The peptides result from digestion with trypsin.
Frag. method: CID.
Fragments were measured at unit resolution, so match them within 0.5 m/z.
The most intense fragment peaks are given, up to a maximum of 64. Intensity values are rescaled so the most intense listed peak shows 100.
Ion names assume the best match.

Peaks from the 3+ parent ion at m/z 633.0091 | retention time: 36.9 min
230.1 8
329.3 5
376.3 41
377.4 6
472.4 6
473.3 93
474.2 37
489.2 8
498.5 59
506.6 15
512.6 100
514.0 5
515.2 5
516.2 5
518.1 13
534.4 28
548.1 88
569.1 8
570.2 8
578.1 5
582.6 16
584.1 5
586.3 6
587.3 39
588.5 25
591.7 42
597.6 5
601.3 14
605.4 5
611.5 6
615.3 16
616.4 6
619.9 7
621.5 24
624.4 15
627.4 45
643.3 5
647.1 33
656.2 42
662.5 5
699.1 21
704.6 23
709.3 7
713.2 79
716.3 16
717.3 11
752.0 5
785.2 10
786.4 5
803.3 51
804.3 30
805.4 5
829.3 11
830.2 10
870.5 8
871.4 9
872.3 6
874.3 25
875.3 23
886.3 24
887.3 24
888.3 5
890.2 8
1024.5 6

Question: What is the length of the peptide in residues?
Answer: The peptide has 13 residues.

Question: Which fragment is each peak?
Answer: 376.3 y1 +K(tmt) | 473.3 y2 +P | 587.3 y3 +N | 716.3 y4 +E | 803.3 y5 +S | 874.3 y6 +A | 506.6 y7²⁺ +H | 329.3 b1 +(tmt)-V | 586.3 b3 +WA | 643.3 b4 +G | 829.3 b5 +W | 886.3 b6 +G | 512.6 b7²⁺ +H | 548.1 b8²⁺ +A | 591.7 b9²⁺ +S | 713.2 b11²⁺ +EN | 570.2 y3-NH3 | 615.3 a4 | 656.2 y10²⁺ or b10²⁺ | 377.4 y1 13C | 474.2 y2 13C | 804.3 y5 13C

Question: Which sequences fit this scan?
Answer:
- (tmt)-VWAGWGHASENPK(tmt) | 0.99

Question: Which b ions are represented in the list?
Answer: b1, b3, b4, b5, b6, b7, b8, b9 and b11.

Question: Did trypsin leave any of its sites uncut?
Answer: Missed sites: 0.